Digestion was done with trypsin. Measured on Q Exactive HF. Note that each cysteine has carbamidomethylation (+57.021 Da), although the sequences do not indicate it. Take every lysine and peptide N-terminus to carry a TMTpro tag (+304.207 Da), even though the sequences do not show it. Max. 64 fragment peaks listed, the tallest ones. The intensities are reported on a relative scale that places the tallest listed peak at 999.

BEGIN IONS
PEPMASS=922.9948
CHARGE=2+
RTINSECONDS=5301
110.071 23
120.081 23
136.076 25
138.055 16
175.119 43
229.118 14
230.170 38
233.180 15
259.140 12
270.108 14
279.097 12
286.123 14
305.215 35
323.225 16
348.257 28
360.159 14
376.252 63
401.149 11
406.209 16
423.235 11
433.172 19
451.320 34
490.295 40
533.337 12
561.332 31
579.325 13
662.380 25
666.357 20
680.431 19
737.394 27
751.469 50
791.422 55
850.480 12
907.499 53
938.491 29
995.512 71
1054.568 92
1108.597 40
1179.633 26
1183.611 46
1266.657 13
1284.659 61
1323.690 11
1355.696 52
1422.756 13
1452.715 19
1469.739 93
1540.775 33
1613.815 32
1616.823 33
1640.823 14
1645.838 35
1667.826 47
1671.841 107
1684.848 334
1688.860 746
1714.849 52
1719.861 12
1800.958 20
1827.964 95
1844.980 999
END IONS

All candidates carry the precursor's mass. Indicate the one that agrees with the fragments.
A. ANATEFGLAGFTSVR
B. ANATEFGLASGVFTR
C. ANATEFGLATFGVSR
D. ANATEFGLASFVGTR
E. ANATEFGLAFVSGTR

Which one? B, ANATEFGLASGVFTR.

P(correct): 99%
Annotated peaks:
| m/z | ion |
|---|---|
| 120.081 | immonium F |
| 175.119 | y1 |
| 259.140 | y2-NH3 |
| 305.215 | whole tag |
| 348.257 | a1 |
| 376.252 | b1 |
| 406.209 | y3-NH3 |
| 423.235 | y3 |
| 490.295 | b2 |
| 533.337 | a3 |
| 561.332 | b3 |
| 579.325 | y5 |
| 662.380 | b4 |
| 666.357 | y6 |
| 737.394 | y7 |
| 791.422 | b5 |
| 850.480 | y8 |
| 907.499 | y9 |
| 938.491 | b6 |
| 995.512 | b7 |
| 1054.568 | y10 |
| 1108.597 | b8 |
| 1179.633 | b9 |
| 1183.611 | y11 |
| 1266.657 | b10 |
| 1284.659 | y12 |
| 1323.690 | b11 |
| 1355.696 | y13 |
| 1422.756 | b12 |
| 1452.715 | y14-NH3 |
| 1469.739 | y14 |
| 1844.980 | parent |